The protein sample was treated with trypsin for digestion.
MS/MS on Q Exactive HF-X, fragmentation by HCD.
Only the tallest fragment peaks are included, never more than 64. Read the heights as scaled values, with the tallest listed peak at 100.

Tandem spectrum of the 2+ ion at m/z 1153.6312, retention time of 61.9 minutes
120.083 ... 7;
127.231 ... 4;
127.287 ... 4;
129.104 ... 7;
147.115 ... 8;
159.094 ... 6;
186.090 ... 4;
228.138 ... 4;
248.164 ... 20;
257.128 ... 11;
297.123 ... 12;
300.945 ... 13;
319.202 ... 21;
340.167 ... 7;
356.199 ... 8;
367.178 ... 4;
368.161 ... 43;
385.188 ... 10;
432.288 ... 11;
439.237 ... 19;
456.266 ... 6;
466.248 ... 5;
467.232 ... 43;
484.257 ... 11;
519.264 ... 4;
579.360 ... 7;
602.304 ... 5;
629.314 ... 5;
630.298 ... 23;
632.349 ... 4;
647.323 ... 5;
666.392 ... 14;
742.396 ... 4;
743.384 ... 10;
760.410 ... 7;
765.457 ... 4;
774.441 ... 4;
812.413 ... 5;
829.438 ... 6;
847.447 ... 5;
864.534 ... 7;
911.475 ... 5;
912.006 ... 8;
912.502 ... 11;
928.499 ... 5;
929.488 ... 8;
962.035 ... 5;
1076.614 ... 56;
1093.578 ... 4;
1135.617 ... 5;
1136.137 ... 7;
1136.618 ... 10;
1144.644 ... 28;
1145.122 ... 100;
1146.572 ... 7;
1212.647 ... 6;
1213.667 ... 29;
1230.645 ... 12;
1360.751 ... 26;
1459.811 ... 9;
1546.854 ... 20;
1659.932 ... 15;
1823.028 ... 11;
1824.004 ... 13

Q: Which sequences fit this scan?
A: {"QGAGAVYLSVFHPDVVSFLATK": 0.99}

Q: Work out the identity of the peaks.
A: 147.115 = y1, 248.164 = y2, 319.202 = y3, 432.288 = y4, 579.360 = y5, 666.392 = y6, 765.457 = y7, 864.534 = y8, 1076.614 = y10, 1213.667 = y11, 1360.751 = y12, 1459.811 = y13, 1546.854 = y14, 1659.932 = y15, 912.006 = y16++, 186.090 = b2, 257.128 = b3, 385.188 = b5, 484.257 = b6, 647.323 = b7, 760.410 = b8, 847.447 = b9, 1093.578 = b11, 1230.645 = b12, 129.104 = y1-H2O, 297.123 = b4-NH3, 367.178 = b5-H2O, 368.161 = b5-NH3, 466.248 = b6-H2O, 467.232 = b6-NH3, 629.314 = b7-H2O, 630.298 = b7-NH3, 742.396 = b8-H2O, 743.384 = b8-NH3, 829.438 = b9-H2O, 928.499 = b10-H2O, 929.488 = b10-NH3, 1212.647 = b12-H2O, 456.266 = a6, 1145.122 = p-NH3++, 228.138 = internal-GAV, 120.083 = F immonium, 912.502 = y16++ isotope

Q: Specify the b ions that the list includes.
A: b2, b3, b5, b6, b7, b8, b9, b11 and b12.